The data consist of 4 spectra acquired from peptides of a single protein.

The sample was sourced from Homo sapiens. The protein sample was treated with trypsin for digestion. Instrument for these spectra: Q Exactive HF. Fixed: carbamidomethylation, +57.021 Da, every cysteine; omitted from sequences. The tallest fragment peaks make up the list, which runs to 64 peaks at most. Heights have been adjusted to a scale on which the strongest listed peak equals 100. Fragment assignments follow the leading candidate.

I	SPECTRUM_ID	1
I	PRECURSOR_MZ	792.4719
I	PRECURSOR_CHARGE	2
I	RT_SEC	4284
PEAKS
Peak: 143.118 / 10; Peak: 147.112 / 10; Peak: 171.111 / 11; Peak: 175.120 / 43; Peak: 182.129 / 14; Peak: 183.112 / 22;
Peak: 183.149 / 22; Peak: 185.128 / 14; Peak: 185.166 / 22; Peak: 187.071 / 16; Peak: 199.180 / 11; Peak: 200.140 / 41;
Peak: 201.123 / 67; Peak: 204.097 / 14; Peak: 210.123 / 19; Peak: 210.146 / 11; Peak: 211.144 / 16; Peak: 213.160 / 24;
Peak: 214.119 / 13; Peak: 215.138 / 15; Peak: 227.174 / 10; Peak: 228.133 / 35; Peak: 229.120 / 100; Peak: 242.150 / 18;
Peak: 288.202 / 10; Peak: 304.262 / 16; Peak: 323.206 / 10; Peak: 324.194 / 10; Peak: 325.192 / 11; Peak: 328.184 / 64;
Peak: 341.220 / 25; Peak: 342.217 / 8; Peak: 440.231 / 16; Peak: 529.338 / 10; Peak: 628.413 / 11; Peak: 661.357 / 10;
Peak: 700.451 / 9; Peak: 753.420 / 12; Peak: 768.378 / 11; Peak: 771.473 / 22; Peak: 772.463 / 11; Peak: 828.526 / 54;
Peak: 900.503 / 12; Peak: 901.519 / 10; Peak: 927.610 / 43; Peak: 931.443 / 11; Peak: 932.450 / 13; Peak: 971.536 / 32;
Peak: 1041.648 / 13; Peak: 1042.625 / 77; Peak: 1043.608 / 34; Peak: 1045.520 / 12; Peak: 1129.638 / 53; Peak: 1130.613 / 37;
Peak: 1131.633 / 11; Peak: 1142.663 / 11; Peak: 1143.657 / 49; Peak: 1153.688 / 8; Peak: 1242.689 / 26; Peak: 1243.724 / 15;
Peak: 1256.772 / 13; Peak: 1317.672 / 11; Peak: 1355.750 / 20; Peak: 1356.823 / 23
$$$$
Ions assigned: 175.12 -> y1 | 201.12 -> a2 | 229.12 -> b2 | 288.20 -> y2 | 328.18 -> b3 | 341.22 -> VQL internal | 529.34 -> y4 | 628.41 -> y5 | 828.53 -> y7 | 927.61 -> y8 | 1042.63 -> y9 | 1143.66 -> y10 | 1256.77 -> y11
What it could be:
1. DIVLTN[+0.9840]VTVVQLLR (99%)

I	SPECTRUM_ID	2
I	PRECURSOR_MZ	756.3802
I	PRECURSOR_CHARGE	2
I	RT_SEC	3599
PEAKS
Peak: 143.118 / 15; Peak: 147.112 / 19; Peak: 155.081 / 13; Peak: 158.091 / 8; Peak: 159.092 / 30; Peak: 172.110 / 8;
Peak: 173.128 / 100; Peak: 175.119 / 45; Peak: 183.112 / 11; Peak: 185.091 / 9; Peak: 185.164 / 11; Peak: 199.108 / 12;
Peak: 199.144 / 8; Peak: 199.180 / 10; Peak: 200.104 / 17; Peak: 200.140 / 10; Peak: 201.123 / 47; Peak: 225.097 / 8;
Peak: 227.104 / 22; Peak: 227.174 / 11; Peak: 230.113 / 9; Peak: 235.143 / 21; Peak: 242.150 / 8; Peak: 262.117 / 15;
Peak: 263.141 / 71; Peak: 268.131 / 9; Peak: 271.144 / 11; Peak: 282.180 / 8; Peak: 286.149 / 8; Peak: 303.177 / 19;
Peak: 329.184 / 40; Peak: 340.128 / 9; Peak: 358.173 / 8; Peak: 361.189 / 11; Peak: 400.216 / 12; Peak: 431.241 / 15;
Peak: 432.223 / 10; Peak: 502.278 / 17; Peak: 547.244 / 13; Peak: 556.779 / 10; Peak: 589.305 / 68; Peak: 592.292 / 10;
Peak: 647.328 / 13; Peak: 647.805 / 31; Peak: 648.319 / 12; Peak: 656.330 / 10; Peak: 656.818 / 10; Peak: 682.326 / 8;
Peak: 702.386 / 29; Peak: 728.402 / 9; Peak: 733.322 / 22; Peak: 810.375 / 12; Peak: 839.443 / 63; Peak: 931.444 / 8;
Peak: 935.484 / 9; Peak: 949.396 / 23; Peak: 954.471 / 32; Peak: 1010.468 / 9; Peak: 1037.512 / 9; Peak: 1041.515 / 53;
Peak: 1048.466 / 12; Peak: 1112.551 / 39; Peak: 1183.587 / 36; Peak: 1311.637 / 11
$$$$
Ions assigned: 158.09 -> y1-NH3 | 173.13 -> a2 | 175.12 -> y1 | 183.11 -> b2-H2O | 200.10 -> QA internal | 201.12 -> b2 | 230.11 -> AAS internal | 242.15 -> IQ internal | 286.15 -> y2-NH3 | 303.18 -> y2 | 329.18 -> b3 | 340.13 -> SDH internal | 358.17 -> QAAS internal | 400.22 -> b4 | 431.24 -> y4 | 502.28 -> y5 | 556.78 -> y11++ | 589.31 -> y6 | 592.29 -> y12++ | 647.33 -> y13-H2O++ | 647.81 -> y13-NH3++ | 656.33 -> y13++ | 702.39 -> y7 | 810.38 -> b8 | 839.44 -> y8 | 954.47 -> y9 | 1041.52 -> y10 | 1112.55 -> y11 | 1183.59 -> y12 | 1311.64 -> y13
What it could be:
1. SIQAASDHISAGAQR (99%)

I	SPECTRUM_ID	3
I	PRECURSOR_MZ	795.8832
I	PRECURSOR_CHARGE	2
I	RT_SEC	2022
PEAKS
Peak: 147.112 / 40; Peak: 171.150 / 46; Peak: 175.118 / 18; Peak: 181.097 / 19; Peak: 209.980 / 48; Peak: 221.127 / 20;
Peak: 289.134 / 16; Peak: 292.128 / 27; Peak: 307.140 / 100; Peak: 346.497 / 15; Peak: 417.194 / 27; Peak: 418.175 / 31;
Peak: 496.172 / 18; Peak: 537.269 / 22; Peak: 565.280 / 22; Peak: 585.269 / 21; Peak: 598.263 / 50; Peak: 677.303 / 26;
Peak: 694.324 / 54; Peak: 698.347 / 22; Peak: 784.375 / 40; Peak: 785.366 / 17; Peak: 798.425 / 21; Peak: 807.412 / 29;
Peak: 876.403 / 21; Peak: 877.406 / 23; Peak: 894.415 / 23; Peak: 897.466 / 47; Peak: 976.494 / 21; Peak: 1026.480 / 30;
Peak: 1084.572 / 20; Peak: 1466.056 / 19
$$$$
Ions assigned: 147.11 -> y1 | 171.15 -> a2 | 289.13 -> y2-H2O | 292.13 -> YQ internal | 307.14 -> y2 | 417.19 -> y3-H2O | 418.18 -> y3-NH3 | 565.28 -> b5 | 598.26 -> y4 | 694.32 -> b6 | 784.38 -> y6 | 807.41 -> b7 | 877.41 -> b8-NH3 | 894.42 -> b8 | 897.47 -> y7 | 1026.48 -> y8
What it could be:
1. VVDNHEISVYQCK (99%)

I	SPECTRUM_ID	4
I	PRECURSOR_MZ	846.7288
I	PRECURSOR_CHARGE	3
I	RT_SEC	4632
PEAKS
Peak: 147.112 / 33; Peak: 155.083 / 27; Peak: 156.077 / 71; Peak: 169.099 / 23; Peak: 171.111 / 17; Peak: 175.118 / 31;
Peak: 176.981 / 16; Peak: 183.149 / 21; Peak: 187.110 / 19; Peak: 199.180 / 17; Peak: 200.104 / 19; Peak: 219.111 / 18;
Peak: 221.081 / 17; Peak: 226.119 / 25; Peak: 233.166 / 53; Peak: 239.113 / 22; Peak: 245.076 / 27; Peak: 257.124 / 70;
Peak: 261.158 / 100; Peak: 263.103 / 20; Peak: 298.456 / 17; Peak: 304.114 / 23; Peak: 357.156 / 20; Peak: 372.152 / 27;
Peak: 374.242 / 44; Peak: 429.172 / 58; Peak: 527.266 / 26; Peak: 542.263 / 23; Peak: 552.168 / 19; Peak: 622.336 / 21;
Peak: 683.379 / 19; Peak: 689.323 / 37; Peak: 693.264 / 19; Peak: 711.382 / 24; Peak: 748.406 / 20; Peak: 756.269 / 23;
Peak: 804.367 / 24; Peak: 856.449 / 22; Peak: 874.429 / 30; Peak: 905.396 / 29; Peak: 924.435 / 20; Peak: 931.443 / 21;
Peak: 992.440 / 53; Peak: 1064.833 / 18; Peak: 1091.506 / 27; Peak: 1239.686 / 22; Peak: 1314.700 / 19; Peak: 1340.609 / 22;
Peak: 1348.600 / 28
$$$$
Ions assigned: 155.08 -> b2 | 156.08 -> y1 | 171.11 -> GI internal | 233.17 -> FL-CO internal | 239.11 -> y2-H2O | 245.08 -> ED internal | 257.12 -> y2 | 261.16 -> FL internal | 263.10 -> DF internal | 304.11 -> STD internal | 357.16 -> b4 | 372.15 -> y3 | 429.17 -> y4 | 527.27 -> b6 | 542.26 -> y5 | 622.34 -> b7-H2O | 689.32 -> y6 | 711.38 -> b8 | 804.37 -> y7 | 856.45 -> b9-H2O | 905.40 -> y8 | 992.44 -> y9 | 1091.51 -> y10 | 1348.60 -> b13
What it could be:
1. GPMAGILAYTEDEVVSTDFLGDTH (99%)

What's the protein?
Glyceraldehyde-3-phosphate dehydrogenase, testis-specific (GAPDHS, O14556).

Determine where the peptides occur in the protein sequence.
DIVLTNVTVVQLLR (5-18), VVDNHEISVYQCK (139-151), SIQAASDHISAGAQR (175-189), GPMAGILAYTEDEVVSTDFLGDTH (340-363).

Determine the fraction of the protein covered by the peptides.
66 out of 408 residues (16%).